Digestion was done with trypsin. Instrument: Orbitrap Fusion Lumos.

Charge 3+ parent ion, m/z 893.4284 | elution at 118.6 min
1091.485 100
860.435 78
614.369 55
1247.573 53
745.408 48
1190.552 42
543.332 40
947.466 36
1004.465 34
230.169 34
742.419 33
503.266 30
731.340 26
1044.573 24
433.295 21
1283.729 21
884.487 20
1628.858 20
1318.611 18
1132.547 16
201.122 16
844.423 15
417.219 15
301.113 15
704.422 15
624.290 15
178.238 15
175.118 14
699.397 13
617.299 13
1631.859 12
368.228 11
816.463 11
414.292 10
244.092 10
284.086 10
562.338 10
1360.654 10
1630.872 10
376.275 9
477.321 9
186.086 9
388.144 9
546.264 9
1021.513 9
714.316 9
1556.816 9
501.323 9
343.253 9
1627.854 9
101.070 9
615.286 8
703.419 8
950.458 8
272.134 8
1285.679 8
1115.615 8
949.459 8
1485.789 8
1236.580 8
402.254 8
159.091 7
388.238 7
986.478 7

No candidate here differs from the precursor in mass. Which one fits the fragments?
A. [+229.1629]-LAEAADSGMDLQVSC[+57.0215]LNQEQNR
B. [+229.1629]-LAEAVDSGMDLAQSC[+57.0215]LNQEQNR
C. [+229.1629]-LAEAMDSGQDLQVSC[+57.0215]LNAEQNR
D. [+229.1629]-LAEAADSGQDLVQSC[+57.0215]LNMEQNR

Option C, [+229.1629]-LAEAMDSGQDLQVSC[+57.0215]LNAEQNR. Matched b and y ion counts: 10 for A, 7 for B, 19 for C and 7 for D.

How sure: 0.99
Identified fragments: Q immonium at 101.070 | y1+ at 175.118 | internal GQ at 186.086 | tag ion at 230.169 | internal QD at 244.092 | y2-NH3+ at 272.134 | internal GQD at 301.113 | b1+ at 343.253 | internal DSGQ at 388.144 | b2+ at 414.292 | y3+ at 417.219 | b3+ at 543.332 | y4+ at 546.264 | b4+ at 614.369 | y5+ at 617.299 | y6-NH3+ at 714.316 | y6+ at 731.340 | b5+ at 745.408 | y7+ at 844.423 | b6+ at 860.435 | b7+ at 947.466 | b8-H2O+ at 986.478 | y9+ at 1091.485 | b9+ at 1132.547 | y10+ at 1190.552 | b10+ at 1247.573 | y11+ at 1318.611 | b11+ at 1360.654